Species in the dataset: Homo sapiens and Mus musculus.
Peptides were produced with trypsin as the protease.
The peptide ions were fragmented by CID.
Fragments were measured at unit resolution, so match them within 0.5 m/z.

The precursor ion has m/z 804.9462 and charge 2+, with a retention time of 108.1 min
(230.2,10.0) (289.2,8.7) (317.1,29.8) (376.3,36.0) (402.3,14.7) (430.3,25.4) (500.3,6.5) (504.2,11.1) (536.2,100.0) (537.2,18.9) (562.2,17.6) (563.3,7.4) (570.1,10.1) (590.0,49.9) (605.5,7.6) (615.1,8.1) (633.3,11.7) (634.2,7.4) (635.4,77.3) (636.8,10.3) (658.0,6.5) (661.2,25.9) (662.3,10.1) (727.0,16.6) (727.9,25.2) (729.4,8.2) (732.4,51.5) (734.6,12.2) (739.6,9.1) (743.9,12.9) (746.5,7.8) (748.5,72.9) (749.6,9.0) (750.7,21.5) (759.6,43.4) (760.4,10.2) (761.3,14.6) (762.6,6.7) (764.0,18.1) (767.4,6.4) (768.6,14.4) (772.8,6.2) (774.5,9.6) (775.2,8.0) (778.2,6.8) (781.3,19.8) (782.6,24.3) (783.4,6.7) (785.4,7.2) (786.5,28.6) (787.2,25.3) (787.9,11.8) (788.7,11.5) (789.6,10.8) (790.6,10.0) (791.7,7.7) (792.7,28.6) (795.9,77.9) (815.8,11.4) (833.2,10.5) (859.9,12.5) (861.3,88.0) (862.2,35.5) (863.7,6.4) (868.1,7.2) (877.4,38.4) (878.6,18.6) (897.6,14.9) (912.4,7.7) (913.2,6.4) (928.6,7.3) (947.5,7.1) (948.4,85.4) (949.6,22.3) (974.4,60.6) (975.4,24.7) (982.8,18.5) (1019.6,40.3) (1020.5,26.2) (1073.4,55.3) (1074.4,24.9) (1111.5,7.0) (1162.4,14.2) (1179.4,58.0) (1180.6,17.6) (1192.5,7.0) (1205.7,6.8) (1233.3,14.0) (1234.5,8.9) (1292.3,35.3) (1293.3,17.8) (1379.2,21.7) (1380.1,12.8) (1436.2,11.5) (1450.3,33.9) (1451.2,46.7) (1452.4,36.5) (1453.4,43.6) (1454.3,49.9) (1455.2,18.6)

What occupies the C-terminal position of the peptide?
The residue is lysine (K).

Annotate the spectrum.
a1 at 289.2, b1 at 317.1, y1 at 376.3, a2 at 402.3, b2 at 430.3, y2 at 536.2, y2 isotope at 537.2, a3 at 562.2, b3 or y8²⁺ at 590.0, a4 at 633.3, y3 at 635.4, b4 at 661.2, b4 isotope at 662.3, b5 at 732.4, y4 at 748.5, y4 isotope at 749.6, parent-H2O²⁺ at 795.9, b6 at 861.3, b6 isotope at 862.2, y5 at 877.4, y5 isotope at 878.6, y6 at 948.4, y6 isotope at 949.6, b7 at 974.4, b7 isotope at 975.4, y7 at 1019.6, y7 isotope at 1020.5, b8 at 1073.4, b8 isotope at 1074.4, y8-NH3 at 1162.4, y8 at 1179.4, y8 isotope at 1180.6, y9 at 1292.3, y9 isotope at 1293.3

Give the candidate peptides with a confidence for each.
* (tmt)-SLC(cam)AAELVC(cam)K(tmt) (0.99)